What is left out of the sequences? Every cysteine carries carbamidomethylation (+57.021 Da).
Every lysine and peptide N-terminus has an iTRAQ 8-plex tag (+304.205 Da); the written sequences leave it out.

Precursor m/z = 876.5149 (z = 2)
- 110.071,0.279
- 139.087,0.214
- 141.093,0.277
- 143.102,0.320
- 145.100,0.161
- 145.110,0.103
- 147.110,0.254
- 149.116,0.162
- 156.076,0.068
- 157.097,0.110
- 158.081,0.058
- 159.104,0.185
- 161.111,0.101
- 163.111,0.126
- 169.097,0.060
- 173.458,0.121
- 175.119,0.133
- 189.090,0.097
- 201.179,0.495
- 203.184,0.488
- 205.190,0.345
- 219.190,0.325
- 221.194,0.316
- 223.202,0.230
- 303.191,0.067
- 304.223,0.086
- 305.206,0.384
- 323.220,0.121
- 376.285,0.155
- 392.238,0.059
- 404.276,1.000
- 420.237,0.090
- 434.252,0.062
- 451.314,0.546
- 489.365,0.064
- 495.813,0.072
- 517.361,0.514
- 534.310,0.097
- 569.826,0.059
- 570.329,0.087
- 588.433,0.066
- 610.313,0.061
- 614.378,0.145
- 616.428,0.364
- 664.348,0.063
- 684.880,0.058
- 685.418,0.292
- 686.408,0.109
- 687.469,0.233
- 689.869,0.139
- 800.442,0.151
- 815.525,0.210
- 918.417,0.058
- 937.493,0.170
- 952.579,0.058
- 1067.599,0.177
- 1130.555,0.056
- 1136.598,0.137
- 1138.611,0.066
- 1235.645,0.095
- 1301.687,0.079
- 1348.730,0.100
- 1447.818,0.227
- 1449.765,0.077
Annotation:
110.071  immonium H
376.285  a1
404.276  b1
451.314  y1
489.365  a2
517.361  b2
534.310  b7^2
569.826  b8^2
588.433  a3
614.378  y2
616.428  b3
685.418  y3
687.469  b4
800.442  y4
815.525  b5
937.493  y5
952.579  b6
1067.599  b7
1136.598  y7
1235.645  y8
1301.687  b9
1348.730  y9
Peptide: VLVAQHDAYK (prob. 0.99)
Modifications: only the fixed ones; Calculated monoisotopic mass: 1751.0191 Da; Precursor error: -2.2 ppm; Explained intensity: 43%; Measured neutral mass: 1751.015 Da

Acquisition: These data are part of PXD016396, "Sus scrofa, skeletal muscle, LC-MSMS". Origin (species): Sus scrofa domesticus. Sample details: run type: fraction series; strain: Duroc x Landrace x Large White crossbred; material: longissimus dorsi skeletal muscle; multiplexed diets: control (1.31% lysine), lysine deficiency (0.83% lysine), lysine rescue, pooled reference; fraction: 14. Proteins were subjected to digestion with trypsin. Measured on Orbitrap Fusion (HCD).